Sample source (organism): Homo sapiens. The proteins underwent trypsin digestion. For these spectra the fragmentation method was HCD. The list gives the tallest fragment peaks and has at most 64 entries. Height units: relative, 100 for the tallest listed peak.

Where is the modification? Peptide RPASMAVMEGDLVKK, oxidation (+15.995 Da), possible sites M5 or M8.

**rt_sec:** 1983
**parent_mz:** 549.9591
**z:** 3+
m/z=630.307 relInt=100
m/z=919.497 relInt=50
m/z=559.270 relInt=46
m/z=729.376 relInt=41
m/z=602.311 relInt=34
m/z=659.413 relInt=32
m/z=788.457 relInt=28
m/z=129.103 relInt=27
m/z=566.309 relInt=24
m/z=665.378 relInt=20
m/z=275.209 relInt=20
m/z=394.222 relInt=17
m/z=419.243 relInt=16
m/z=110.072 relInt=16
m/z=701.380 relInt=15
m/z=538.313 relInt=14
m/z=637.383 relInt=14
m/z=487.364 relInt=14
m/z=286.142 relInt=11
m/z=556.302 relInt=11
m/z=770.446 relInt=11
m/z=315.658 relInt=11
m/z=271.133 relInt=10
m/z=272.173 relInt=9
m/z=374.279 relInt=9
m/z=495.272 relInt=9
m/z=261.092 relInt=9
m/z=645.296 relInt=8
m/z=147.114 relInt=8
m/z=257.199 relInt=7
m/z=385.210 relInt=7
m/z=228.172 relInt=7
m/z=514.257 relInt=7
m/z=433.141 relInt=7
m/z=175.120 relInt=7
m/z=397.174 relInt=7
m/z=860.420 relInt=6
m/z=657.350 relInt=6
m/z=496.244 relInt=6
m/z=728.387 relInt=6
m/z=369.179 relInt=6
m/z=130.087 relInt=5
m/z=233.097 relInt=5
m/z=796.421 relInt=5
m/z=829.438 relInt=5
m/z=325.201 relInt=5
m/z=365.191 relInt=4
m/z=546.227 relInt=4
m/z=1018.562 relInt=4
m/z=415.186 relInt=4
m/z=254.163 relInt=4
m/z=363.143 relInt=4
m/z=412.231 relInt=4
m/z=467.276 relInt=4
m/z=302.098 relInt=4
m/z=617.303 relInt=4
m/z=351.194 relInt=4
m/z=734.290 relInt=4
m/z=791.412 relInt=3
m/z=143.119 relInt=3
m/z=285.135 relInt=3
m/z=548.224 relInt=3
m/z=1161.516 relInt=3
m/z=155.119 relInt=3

The site that agrees with b5 at 559.270, b6 at 630.307 and y8 at 919.497 is M5 and not M8. The residue carrying it is M5: RPASM(+15.99)AVMEGDLVKK.

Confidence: near certain, 99%
Fragment matches:
147.11: y1
275.21: y2
374.28: y3
487.36: y4
659.41: y6
788.46: y7
919.50: y8
1018.56: y9
254.16: b2
325.20: b3
412.23: b4
559.27: b5
630.31: b6
315.66: b6++
729.38: b7
365.19: b7++
860.42: b8
1161.52: b11
129.10: y1-H2O
130.09: y1-NH3
257.20: y2-H2O
770.45: y7-H2O
394.22: b4-H2O
495.27: b5-CH4SO
271.13: b5-H2O++
566.31: b6-CH4SO
665.38: b7-CH4SO
796.42: b8-CH4SO
602.31: a6
701.38: a7
228.17: internal VK
233.10: internal ME-CO
261.09: internal ME
286.14: internal GDL
302.10: internal EGD
385.21: internal GDLV
415.19: internal EGDL
433.14: internal MEGD